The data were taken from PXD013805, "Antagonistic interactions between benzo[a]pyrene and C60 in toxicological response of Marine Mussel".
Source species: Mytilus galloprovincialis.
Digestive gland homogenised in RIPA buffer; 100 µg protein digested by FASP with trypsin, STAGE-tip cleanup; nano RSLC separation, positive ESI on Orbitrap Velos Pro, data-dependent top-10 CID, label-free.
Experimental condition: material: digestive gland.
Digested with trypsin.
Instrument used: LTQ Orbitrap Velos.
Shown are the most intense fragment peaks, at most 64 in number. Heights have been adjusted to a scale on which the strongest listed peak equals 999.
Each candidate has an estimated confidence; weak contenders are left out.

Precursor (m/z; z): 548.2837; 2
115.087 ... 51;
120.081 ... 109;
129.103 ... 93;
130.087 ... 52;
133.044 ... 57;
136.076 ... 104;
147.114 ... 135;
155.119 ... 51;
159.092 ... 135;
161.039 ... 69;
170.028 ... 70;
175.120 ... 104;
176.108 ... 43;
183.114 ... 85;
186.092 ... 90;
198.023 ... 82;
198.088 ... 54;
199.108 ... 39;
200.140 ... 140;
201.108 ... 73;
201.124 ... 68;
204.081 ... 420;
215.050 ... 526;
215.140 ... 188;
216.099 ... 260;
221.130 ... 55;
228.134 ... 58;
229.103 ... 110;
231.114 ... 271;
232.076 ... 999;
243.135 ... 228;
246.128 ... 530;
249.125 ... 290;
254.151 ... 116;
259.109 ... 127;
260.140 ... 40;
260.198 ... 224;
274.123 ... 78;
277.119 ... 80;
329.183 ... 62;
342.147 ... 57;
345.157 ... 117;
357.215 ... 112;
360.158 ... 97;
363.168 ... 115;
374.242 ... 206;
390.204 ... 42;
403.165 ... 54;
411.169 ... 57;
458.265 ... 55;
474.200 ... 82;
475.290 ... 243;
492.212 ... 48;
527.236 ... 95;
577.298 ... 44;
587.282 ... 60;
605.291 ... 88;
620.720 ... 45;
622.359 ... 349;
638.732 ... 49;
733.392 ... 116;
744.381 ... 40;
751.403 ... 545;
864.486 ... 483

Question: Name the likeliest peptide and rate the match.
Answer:
#1 AC(+57.02)IEFTNLK [near certain]

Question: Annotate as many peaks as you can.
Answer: [(232.076, "b2"), (751.403, "y6"), (246.128, "C(+57.02)I-CO internal"), (864.486, "y7"), (204.081, "a2"), (622.359, "y5"), (249.125, "FT internal"), (231.114, "FT-H2O internal"), (216.099, "TN internal"), (475.290, "y4"), (243.135, "IE internal"), (260.198, "y2"), (374.242, "y3"), (215.140, "IE-CO internal"), (200.140, "NL-CO internal"), (147.114, "y1"), (259.109, "EF-H2O internal"), (345.157, "b3"), (733.392, "y6-H2O"), (363.168, "FTN internal"), (357.215, "y3-NH3"), (120.081, "F immonium"), (129.103, "y1-H2O"), (474.200, "b4"), (277.119, "EF internal"), (274.123, "C(+57.02)I internal"), (329.183, "TNL internal"), (228.134, "NL internal"), (133.044, "C(cam) immonium"), (221.130, "FT-CO internal"), (458.265, "y4-NH3"), (403.165, "C(+57.02)IE internal"), (198.088, "TN-H2O internal"), (130.087, "y1-NH3"), (492.212, "EFTN internal"), (390.204, "IEF internal")]

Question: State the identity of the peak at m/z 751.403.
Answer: The signal at m/z 751.403 is annotated y6: the last 6 residues (EFTNLK), charge 1+.

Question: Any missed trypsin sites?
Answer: Count: 0.

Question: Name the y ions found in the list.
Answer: y1, y2, y3, y4, y5, y6 and y7.